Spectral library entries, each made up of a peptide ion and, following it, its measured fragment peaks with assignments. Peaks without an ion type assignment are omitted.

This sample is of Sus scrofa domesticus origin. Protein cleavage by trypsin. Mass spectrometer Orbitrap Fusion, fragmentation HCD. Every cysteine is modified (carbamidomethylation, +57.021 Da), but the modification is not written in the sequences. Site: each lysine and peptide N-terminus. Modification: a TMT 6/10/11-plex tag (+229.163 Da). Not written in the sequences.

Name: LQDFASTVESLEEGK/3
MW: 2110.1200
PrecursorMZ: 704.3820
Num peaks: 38
102.055 9 imm(E)
120.081 90 imm(F)
173.128 25 internal TV-CO
183.112 5 internal TV-H2O
199.071 11 internal ES-H2O
201.123 17 internal TV
215.138 6 internal LE-CO
217.082 7 internal ES
229.118 9 internal VE
230.170 92 intact tag
243.133 11 internal LE
244.093 5 internal QD
330.165 7 internal TVE
343.254 15 b_1
376.275 84 y_1
433.296 100 y_2
471.313 14 b_2
544.327 12 y_3-H2O
562.339 72 y_3
586.338 79 b_3
673.370 18 y_4-H2O
691.380 75 y_4
733.405 58 b_4
776.449 10 a_5
804.446 69 b_5
863.482 7 a_6
873.463 31 b_6-H2O
891.484 38 b_6
964.531 6 a_7
974.510 51 b_7-H2O
992.520 34 b_7
1020.535 16 y_7
1073.578 6 b_8-H2O
1091.590 7 b_8
1102.583 24 y_8-NH3
1220.629 8 b_9
1289.651 10 b_10-H2O
1307.655 5 b_10
Probability correct: 0.99

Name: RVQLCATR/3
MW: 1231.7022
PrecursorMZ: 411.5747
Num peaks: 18
101.071 10 imm(Q)
112.087 17 imm(R-NH3)
133.043 20 imm(C(cam))
158.092 37 y_1-NH3
175.118 89 y_1
193.639 14 b_1²⁺
230.170 100 intact tag
259.140 12 y_2-NH3
347.203 22 y_3
363.746 12 b_4²⁺
443.760 20 b_5²⁺
468.312 37 b_2-NH3
485.340 15 b_2
507.234 56 y_4
596.371 21 b_3-NH3
620.315 24 y_5
847.446 16 y_7
868.493 13 b_5-H2O
Probability correct: 0.99

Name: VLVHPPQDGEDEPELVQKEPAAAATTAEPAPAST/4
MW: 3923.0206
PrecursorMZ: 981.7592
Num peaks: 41
110.071 5 imm(H)
189.087 11 y_2-H2O
207.097 12 y_2
230.170 53 intact tag
238.118 11 internal PAS-H2O
240.134 8 internal PAA
256.129 40 internal PAS
260.124 6 y_3-H2O
266.149 6 internal PAP
301.243 8 a_1
311.172 6 internal PAAA
329.238 21 b_1
337.187 10 internal PAPA
339.729 9 b_4²⁺
357.176 20 y_4-H2O
375.187 100 y_4
382.208 5 internal PAAAA
438.198 11 internal PPQD
442.323 22 b_2
446.224 5 y_5
500.810 7 b_7²⁺
541.391 51 b_3
543.277 34 y_6
558.324 28 b_8²⁺
615.366 6 internal QKE
650.454 19 a_4
651.356 12 b_10²⁺
678.449 93 b_4
708.869 35 b_11²⁺
773.391 49 b_12²⁺
823.784 7 b_18³⁺
824.118 13 b_18³⁺ iso1
866.798 24 b_19³⁺
886.438 38 b_14²⁺
922.829 9 b_21³⁺
923.163 17 b_21³⁺ iso1
942.981 19 b_15²⁺
946.509 12 b_22³⁺
970.185 13 b_23³⁺
992.513 7 b_16²⁺
993.016 10 b_16²⁺ iso1
Probability correct: 0.99